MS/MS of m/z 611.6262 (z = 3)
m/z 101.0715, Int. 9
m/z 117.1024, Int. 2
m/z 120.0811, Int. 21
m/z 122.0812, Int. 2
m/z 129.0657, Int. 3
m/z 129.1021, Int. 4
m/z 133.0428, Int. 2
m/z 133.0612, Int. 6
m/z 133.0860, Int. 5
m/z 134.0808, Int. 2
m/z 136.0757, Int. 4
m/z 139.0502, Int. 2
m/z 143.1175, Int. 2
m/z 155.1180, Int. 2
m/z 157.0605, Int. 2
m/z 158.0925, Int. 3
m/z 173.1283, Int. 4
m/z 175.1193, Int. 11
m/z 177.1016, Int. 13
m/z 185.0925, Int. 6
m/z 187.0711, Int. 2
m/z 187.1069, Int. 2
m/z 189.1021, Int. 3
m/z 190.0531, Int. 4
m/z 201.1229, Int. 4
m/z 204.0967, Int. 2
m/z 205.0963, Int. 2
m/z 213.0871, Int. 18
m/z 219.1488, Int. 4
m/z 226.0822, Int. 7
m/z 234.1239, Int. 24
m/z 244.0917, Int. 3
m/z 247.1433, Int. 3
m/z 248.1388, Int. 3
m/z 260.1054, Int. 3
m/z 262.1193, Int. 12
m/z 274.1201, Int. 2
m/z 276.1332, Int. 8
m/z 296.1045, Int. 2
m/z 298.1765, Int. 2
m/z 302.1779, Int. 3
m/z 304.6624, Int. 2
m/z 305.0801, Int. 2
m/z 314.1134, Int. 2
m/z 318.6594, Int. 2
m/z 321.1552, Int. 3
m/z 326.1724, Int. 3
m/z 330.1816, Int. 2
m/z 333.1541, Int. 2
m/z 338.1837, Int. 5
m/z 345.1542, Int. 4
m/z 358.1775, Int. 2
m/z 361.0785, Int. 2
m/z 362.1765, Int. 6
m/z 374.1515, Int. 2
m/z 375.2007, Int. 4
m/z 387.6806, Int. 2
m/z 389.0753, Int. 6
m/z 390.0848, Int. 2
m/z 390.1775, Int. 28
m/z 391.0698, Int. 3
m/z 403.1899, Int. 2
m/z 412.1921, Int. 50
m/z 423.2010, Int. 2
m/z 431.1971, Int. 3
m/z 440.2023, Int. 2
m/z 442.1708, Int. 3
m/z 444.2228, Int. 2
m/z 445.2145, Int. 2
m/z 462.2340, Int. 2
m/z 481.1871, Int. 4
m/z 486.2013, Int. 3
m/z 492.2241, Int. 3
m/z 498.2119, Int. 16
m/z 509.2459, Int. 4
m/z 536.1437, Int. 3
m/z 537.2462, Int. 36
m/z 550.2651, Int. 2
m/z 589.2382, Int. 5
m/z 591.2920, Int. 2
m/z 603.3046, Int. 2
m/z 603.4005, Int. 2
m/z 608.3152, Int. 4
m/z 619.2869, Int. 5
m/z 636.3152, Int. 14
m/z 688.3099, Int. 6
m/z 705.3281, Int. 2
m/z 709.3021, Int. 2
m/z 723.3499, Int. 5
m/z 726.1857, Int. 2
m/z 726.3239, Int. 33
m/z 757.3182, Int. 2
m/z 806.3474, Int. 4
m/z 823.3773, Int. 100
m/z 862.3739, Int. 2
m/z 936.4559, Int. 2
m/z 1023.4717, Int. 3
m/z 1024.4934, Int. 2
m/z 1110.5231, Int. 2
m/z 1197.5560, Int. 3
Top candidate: (+57.02)-GFQFVSSSLPDIC(+57.02)YR [fair, 75%]
Precursor neutral mass: 1831.857 Da
Peak assignments: 175.1193 (y1) | 338.1837 (y2) | 498.2119 (y3) | 726.3239 (y5) | 823.3773 (y6) | 412.1921 (y6++) | 936.4559 (y7) | 1110.5231 (y9) | 1197.5560 (y10) | 262.1193 (b2) | 390.1775 (b3) | 537.2462 (b4) | 636.3152 (b5) | 723.3499 (b6) | 158.0925 (y1-NH3) | 321.1552 (y2-NH3) | 481.1871 (y3-NH3) | 709.3021 (y5-NH3) | 806.3474 (y6-NH3) | 403.1899 (y6-H2O++) | 619.2869 (b5-NH3) | 234.1239 (a2) | 608.3152 (a5) | 173.1283 (internal SL-CO) | 185.0925 (internal PD-CO) | 187.1069 (internal VS) | 201.1229 (internal SL) | 213.0871 (internal PD) | 219.1488 (internal FV-CO) | 247.1433 (internal FV) | 248.1388 (internal FQ-CO) | 274.1201 (internal IC(+57.02)) | 276.1332 (internal FQ) | 298.1765 (internal SLP) | 326.1724 (internal LPD) | 375.2007 (internal QFV) | 423.2010 (internal FQF) | 462.2340 (internal QFVS) | 486.2013 (internal PDIC(+57.02)) | 101.0715 (imm. Q) | 120.0811 (imm. F) | 133.0428 (imm. C(cam)) | 136.0757 (imm. Y)

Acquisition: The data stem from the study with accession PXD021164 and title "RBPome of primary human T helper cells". Taxon: Homo sapiens. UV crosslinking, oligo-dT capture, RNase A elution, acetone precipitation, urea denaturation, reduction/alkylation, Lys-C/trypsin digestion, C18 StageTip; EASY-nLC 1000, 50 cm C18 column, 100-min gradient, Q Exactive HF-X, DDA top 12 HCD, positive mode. Sample details: material: induced regulatory CD4+ T cells; treatment: UV crosslinking; extract: oligo-dT RNA interactome capture eluate, RNase treated. Digestion enzyme: trypsin. Fragmentation mode: HCD.